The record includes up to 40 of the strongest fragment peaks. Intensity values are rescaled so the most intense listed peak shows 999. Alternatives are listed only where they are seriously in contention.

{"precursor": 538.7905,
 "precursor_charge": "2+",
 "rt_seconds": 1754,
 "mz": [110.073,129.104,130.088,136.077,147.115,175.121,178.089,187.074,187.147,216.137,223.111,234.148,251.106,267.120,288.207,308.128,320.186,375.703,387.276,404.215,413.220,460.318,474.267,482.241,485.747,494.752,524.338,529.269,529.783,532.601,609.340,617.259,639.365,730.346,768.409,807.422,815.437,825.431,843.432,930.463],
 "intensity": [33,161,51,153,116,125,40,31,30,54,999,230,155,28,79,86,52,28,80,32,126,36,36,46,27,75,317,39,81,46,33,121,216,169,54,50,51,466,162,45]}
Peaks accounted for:
147.12  y1 +K
234.15  y2 +S
460.32  y4 +LI
474.27  y8²⁺
617.26  b5
730.35  b6 +L
843.43  b7 +I
930.46  b8 +S
129.10  y1-H2O
130.09  y1-NH3
216.14  y2-H2O
815.44  a7
529.78  precursor-H2O²⁺
Putative peptide: ERTDDLISK
Estimated probability: 0.99
Chemical formula: C44H77N13O18; Calculated mass: 1075.5510 Da; Error: +14.4 ppm; Share of listed intensity explained: 28%; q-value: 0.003; Order not shown by the fragments: R2-D5

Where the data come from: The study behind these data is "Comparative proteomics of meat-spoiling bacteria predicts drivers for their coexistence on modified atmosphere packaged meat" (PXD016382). The digest was prepared with trypsin. The peptide ions were fragmented by HCD; the mass spectrometer was Q Exactive HF-X.